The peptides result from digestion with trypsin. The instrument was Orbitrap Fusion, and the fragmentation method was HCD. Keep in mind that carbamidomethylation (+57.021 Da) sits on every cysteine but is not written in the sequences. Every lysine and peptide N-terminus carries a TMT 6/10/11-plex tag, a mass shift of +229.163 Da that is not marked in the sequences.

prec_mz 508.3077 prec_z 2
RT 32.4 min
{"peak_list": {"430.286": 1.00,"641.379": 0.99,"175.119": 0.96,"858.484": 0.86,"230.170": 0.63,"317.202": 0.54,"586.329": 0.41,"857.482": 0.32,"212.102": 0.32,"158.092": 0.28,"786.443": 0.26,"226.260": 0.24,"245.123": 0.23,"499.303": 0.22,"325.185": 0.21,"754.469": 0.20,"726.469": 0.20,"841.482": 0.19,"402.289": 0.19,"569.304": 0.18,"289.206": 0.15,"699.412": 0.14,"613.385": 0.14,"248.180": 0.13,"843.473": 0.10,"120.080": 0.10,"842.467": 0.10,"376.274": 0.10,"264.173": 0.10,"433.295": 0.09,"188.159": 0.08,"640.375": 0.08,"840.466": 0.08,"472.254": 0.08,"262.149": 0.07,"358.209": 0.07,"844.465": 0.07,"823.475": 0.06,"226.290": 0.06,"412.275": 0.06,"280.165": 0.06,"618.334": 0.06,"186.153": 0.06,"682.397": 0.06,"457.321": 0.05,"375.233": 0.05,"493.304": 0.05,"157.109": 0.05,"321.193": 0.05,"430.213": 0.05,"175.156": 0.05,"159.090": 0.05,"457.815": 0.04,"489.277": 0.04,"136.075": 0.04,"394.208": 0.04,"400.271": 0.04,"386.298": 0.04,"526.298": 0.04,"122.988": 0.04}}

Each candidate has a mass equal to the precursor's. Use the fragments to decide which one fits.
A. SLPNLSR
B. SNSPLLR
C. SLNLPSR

Candidate A.

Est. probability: 99%
Matched peaks:
  157.109 y1-H2O
  158.092 y1-NH3
  175.119 y1
  212.102 internal-PN
  230.170 intact tag
  245.123 y2-NH3
  262.149 y2
  289.206 a1
  317.202 b1
  325.185 internal-LPN
  358.209 y3-NH3
  375.233 y3
  402.289 a2
  412.275 b2-H2O
  430.286 b2
  472.254 y4-NH3
  489.277 y4
  499.303 prec-H2O++
  569.304 y5-NH3
  586.329 y5
  613.385 a4
  641.379 b4
  699.412 y6
  726.469 a5
  754.469 b5
  823.475 b6-H2O